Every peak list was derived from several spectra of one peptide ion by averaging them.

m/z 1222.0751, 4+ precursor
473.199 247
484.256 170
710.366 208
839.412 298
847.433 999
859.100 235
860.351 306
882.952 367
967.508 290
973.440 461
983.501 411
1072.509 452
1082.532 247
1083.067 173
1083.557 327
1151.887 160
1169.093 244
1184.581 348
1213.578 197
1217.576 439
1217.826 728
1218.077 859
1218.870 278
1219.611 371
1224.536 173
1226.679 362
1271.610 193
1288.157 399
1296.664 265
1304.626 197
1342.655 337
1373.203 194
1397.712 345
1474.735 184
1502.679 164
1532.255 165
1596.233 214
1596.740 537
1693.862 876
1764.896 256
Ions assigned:
- 710.37: y5+
- 839.41: y6+
- 967.51: y7+
- 484.26: y7++
- 1082.53: y8+
- 1296.66: y10+
- 1397.71: y11+
- 1693.86: y14+
- 847.43: y14++
- 1764.90: y15+
- 882.95: y15++
- 1083.07: y19++
- 1169.09: y21++
- 1219.61: y22++
- 1288.16: y23++
- 859.10: y23+++
- 1373.20: y25++
- 1151.89: y31+++
- 1342.66: y36+++
- 473.20: b4+
- 860.35: b7+
- 973.44: b8+
- 1072.51: b9+
- 1224.54: b21++
- 1217.58: prec-H2O++++
- 1217.83: prec-NH3++++
- 1083.56: y19++ M+1
- 1218.08: prec-NH3++++ M+1
Suggested sequence: DKNDNC[+57.0215]IIVC[+57.0215]SIEN[+0.9840]FDAMGIHTGDSITVAPAQTLTDKEYQIMR
Assignment confidence: very likely
Monoisotopic mass: 4884.2715 Da; Intensity explained: 76%; Protein: Carbamoyl phosphate synthase large chain (carB, P00968); Protein's organism: Escherichia coli

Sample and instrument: The sample material stems from Escherichia coli. The technique used to fragment the peptides was HCD.